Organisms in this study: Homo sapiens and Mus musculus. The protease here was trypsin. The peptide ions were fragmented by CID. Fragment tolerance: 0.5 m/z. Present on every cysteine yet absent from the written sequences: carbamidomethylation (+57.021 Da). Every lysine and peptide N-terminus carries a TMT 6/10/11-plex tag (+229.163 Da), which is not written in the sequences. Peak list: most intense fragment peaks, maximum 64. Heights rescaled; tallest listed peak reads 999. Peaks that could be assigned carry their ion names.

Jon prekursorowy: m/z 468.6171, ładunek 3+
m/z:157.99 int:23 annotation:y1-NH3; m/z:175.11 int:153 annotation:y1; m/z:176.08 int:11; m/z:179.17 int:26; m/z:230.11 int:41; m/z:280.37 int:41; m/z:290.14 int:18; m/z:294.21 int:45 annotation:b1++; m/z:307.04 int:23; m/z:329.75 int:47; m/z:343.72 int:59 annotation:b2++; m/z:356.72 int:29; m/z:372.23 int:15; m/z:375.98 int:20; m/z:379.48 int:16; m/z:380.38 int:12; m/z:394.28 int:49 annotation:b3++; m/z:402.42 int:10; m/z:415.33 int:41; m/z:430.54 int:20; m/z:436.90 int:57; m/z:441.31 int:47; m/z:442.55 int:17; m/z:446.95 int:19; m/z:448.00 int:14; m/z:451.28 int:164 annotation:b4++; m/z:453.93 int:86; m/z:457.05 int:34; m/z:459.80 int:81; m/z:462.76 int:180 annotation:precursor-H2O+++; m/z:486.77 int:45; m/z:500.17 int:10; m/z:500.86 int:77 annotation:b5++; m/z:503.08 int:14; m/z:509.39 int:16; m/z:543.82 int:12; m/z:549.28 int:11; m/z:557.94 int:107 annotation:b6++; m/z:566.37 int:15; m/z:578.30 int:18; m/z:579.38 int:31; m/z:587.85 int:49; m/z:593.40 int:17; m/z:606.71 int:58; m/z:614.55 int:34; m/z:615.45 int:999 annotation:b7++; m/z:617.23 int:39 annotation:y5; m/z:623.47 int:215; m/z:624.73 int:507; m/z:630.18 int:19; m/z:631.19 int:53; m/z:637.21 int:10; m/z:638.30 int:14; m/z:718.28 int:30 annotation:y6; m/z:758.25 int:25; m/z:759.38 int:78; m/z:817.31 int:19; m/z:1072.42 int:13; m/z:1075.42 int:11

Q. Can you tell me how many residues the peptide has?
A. 8 residues.

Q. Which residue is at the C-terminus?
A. R (arginine).

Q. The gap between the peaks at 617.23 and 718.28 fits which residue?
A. A difference of 101.05 is observed; it matches threonine (T), residue mass 101.05.

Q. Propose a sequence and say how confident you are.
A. KVTNVNDR
Conf.: 99%
Other contenders: -

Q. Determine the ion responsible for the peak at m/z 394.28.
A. m/z 394.28 is identified as b3++, representing the first 3 residues (KVT), charge 2+.

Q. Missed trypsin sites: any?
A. Yes: after K1 (1 in all).

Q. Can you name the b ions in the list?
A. b1, b2, b3, b4, b5, b6 and b7.

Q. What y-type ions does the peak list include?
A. y1, y5 and y6.